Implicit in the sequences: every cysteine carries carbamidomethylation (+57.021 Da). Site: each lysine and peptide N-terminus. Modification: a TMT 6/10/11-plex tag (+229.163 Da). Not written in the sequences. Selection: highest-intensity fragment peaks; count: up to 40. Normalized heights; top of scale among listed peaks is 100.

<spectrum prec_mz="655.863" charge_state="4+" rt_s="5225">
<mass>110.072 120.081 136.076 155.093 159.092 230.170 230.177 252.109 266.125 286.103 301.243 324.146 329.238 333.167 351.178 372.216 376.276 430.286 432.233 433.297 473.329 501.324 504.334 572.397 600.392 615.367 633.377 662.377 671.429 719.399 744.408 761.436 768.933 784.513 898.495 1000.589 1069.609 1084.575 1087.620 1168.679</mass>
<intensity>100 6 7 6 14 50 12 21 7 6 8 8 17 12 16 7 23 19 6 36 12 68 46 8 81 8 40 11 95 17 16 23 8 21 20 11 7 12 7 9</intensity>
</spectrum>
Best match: VTAVALTDSVHNVWHQEAGK, probability 0.99
PTMs: only the fixed ones
Matched intensity: 94%
Bonds covered: 17 of 19
Protein: Cotranscriptional regulator ARB2A (ARB2A, Q8WUF8)
Position in protein: 314-333
Neutral mass: 2619.423 Da
What each peak is:
mz,ion
110.072,immonium H
159.092,immonium W
230.170,cleaved tag
252.109,int HN
266.125,int HQ
301.243,a1
324.146,int WH
329.238,b1
351.178,int VHN
372.216,y5-H2O^2
376.276,y1
430.286,b2
433.297,y2
473.329,a3
501.324,b3
504.334,y3
572.397,a4
600.392,b4
615.367,y4-H2O
633.377,y4
662.377,b11^2
671.429,b5
719.399,b12^2
744.408,y5-NH3
761.436,y5
768.933,b13^2
784.513,b6
898.495,y6
1000.589,b8
1069.609,b9-H2O
1084.575,y7
1087.620,b9
1168.679,b10-H2O

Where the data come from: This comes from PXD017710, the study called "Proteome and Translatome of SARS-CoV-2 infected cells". The sample originates from Homo sapiens. Protease used: trypsin. Instrument: Q Exactive HF (fragmentation by HCD).